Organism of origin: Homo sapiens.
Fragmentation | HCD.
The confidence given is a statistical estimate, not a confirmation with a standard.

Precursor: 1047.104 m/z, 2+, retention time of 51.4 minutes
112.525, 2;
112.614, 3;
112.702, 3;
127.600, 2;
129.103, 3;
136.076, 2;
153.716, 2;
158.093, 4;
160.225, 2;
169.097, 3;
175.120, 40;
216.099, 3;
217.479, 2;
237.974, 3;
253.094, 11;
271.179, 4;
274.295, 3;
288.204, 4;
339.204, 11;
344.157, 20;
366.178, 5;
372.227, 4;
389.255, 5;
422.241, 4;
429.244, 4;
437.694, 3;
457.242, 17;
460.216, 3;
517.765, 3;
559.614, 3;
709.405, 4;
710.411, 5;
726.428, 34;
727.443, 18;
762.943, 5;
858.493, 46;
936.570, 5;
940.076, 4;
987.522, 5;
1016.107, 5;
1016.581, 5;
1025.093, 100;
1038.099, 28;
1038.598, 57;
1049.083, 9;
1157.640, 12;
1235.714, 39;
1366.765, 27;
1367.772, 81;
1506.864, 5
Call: TNQLLRPLGIEMPLQTLR
Estimated probability: 99%
Elemental formula: C92H161N27O26S; Monoisotopic mass: 2092.1827 Da; Protein's organism: Homo sapiens; Order not fixed by the main ion series: T1-N2, L5-R6, P7-L8, G9-I10, P13-Q15
What each peak is: y1-NH3 (158.09), y1 (175.12), b2 (216.10), y2-NH3 (271.18), y2 (288.20), int PLQ (339.20), b3 (344.16), y3-NH3 (372.23), y3 (389.26), b4 (457.24), b6-NH3 (709.41), b6 (726.43), y6 (727.44), y7 (858.49), b8 (936.57), y8 (987.52), parent-H2O^2 (1038.10), parent-NH3^2 (1038.60), y10 (1157.64), b11 (1235.71), b12 (1366.77), y12 (1367.77), y13-NH3 (1506.86)